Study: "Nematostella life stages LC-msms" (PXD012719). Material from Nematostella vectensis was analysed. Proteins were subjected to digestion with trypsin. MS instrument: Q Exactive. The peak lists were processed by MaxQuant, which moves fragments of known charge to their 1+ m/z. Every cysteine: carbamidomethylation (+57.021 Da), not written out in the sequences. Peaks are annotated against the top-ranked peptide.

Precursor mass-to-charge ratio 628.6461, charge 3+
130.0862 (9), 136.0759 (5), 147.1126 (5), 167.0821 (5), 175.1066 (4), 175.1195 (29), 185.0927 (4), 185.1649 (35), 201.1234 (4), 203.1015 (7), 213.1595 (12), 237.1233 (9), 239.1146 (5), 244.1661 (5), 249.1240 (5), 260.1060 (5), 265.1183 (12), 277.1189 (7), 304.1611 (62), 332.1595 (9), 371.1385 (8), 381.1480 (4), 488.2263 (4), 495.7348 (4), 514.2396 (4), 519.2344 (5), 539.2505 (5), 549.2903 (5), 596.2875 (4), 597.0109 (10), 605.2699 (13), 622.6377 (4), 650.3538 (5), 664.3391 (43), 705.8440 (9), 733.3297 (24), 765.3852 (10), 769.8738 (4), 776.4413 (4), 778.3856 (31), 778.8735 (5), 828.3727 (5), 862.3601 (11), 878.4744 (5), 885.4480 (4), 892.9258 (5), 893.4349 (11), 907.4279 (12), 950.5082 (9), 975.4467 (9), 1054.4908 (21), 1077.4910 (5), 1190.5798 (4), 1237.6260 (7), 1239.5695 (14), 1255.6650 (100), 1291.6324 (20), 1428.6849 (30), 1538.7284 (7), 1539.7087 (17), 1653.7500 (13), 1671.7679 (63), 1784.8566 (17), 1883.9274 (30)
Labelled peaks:
175.1195: y1 +R
304.1611: y2 +E
605.2699: y4 +WD
733.3297: y5 +Q
862.3601: y6 +E
495.7348: y7++ +K
1077.4910: y8 +S
539.2505: y8++
1190.5798: y9 +L
1291.6324: y10 +T
1428.6849: y11 +H
778.8735: y12++ +Q
1671.7679: y13 +D
1784.8566: y14 +L
892.9258: y14++
213.1595: b2 +VL
705.8440: y11-H2O++
1538.7284: y12-H2O
1539.7087: y12-NH3
769.8738: y12-H2O++
1653.7500: y13-H2O
185.1649: a2
622.6377: precursor-H2O+++
1883.9274: precursor
201.1234: LS internal
239.1146: HT internal
381.1480: DQH internal
Peptide call: VLDQHTLSKEQWDER (confidence 0.99)
Molecular formula: C81H126N24O28
Backbone bonds with an ion: 13 of 14
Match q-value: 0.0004
Source protein: FERM domain-containing protein (NEMVEDRAFT_v1g247943, A7SXF9)
Location: 159-173
Species: Nematostella vectensis
Neutral mass: 1882.916 Da
Order not fixed by the main ion series: W12-D13